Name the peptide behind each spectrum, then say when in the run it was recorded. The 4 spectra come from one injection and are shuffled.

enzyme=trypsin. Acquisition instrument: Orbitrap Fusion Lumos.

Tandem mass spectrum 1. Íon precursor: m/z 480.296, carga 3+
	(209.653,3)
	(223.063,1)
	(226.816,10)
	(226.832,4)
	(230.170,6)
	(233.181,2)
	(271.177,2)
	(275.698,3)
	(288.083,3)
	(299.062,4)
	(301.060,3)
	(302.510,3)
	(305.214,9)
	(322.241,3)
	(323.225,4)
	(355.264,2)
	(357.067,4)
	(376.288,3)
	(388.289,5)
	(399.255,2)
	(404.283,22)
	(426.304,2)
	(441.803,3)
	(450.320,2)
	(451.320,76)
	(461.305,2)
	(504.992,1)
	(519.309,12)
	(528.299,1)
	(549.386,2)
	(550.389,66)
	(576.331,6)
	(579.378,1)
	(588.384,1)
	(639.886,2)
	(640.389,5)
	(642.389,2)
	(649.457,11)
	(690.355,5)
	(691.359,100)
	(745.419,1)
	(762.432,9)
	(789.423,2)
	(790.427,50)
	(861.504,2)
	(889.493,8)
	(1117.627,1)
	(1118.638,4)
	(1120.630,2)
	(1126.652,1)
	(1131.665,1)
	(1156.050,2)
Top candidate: (+304.21)-VN(+0.98)GDVVVK(+304.21) (prob. 0.99)
Fragment assignments:
275.698  y(2)^2
288.083  internal-N(+0.98)GD
305.214  intact tag
376.288  a(1)
404.283  b(1)
451.320  y(1)
519.309  b(2)
550.389  y(2)
576.331  b(3)
649.457  y(3)
691.359  b(4)
762.432  a(5)
790.427  b(5)
861.504  a(6)
889.493  b(6)
RT (min): 56.3

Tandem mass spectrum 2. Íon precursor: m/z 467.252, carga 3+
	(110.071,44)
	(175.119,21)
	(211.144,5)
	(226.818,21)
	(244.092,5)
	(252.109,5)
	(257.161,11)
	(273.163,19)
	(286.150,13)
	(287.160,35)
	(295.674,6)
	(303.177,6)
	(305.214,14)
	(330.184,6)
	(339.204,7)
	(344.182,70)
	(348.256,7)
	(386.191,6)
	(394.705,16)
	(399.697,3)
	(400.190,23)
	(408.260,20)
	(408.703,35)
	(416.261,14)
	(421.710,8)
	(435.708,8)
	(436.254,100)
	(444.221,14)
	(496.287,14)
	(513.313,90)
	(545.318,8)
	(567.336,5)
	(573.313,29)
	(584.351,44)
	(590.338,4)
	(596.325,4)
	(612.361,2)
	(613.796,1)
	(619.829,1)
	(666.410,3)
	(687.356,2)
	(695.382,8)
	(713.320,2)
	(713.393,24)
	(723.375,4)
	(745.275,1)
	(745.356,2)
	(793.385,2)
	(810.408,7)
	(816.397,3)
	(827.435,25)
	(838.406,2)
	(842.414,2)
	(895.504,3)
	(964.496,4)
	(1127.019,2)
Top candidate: (+304.21)-MHNQ(+0.98)APIQR (prob. 0.99)
Fragment assignments:
110.071  immonium H
175.119  y(1)
211.144  internal-PI
244.092  internal-NQ(+0.98)
252.109  internal-HN
257.161  y(4)^2
286.150  y(2)-17
287.160  b(2)^2
303.177  y(2)
305.214  intact tag
339.204  internal-PIQ
344.182  b(3)^2
399.697  b(4)-18^2
400.190  b(4)-17^2
408.260  a(1)
408.703  b(4)^2
416.261  y(3)
435.708  b(5)-17^2
436.254  b(1)
444.221  b(5)^2
496.287  y(4)-17
513.313  y(4)
545.318  a(2)
573.313  b(2)
584.351  y(5)
687.356  b(3)
713.393  y(6)
810.408  y(7)-17
816.397  b(4)
827.435  y(7)
964.496  y(8)
RT (min): 33.0

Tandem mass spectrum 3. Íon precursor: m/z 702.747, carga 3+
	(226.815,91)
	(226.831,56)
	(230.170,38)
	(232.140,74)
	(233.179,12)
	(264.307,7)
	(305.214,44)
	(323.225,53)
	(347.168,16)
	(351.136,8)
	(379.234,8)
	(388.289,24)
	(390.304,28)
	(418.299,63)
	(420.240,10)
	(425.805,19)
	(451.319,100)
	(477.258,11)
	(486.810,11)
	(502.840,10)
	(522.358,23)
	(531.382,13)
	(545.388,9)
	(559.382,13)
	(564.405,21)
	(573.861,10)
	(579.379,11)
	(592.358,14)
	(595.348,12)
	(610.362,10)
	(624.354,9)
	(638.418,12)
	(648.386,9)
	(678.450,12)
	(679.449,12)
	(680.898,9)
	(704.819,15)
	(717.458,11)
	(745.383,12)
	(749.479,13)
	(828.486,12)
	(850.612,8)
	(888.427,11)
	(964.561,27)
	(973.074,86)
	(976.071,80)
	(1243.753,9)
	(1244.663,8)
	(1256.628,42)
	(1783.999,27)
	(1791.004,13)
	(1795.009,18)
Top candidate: (+304.21)-LK(+304.21)PGITGWAQVN(+0.98)GR (prob. 0.99)
Fragment assignments:
232.140  y(2)
305.214  intact tag
347.168  y(3)
390.304  a(1)
418.299  b(1)
425.805  b(2)^2
502.840  b(4)^2
559.382  b(5)^2
638.418  b(7)^2
888.427  y(8)
1256.628  y(12)
RT (min): 68.5

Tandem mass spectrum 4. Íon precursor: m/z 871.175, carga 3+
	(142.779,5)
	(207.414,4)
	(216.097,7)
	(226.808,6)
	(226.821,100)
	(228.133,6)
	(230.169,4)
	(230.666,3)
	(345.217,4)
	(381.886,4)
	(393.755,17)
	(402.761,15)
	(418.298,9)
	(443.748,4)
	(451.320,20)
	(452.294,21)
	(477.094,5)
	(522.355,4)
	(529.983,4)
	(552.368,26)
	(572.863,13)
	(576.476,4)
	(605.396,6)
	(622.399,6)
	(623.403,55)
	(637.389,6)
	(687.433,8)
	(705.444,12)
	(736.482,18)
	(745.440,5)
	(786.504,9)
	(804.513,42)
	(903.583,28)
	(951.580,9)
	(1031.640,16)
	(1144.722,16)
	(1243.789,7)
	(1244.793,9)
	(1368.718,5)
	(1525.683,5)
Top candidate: (+304.21)-ILSSVVQLVTNSDSQIATK(+304.21) (prob. 0.99)
Fragment assignments:
216.097  internal-TN
228.133  internal-VQ
418.298  b(1)
451.320  y(1)
552.368  y(2)
605.396  y(3)-18
623.403  y(3)
687.433  b(4)-18
705.444  b(4)
736.482  y(4)
786.504  b(5)-18
804.513  b(5)
903.583  b(6)
951.580  y(6)
1031.640  b(7)
1144.722  b(8)
1243.789  b(9)
1244.793  b(9) M+1
1368.718  y(10)
RT (min): 94.3